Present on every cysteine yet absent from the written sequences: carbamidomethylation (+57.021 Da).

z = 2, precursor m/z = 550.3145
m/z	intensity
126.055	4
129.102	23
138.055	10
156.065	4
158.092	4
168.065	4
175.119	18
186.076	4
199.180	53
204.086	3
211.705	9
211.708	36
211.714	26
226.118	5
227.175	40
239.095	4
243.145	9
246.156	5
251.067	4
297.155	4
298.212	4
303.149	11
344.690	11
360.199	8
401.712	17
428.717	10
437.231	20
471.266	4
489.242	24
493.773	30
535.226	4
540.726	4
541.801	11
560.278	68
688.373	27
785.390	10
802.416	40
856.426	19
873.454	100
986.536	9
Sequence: ILANKAENAR
Posterior probability: 99%
Modified residues: none; Formula: C46H82N16O15; Monoisotopic mass: 1098.6146 Da; Precursor mass error: -0.1 ppm; Matched intensity: 77%; Cleavages seen: 9 of 9; Precursor neutral mass: 1098.614 Da; Order not fixed by the main ion series: none
Peak annotations:
158.09: y1-NH3
175.12: y1
199.18: a2
227.18: b2
243.15: internal-NK
246.16: y2
298.21: b3
344.69: y6^2+
360.20: y3
401.71: y7^2+
428.72: y8-NH3^2+
437.23: y8^2+
489.24: y4
493.77: y9^2+
541.80: parent-NH3^2+
560.28: y5
688.37: y6
785.39: y7-NH3
802.42: y7
856.43: y8-NH3
873.45: y8
986.54: y9

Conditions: Conditions of this sample: material: paint reconstruction (mock-up). The digesting enzyme was trypsin. Fragmentation method: HCD.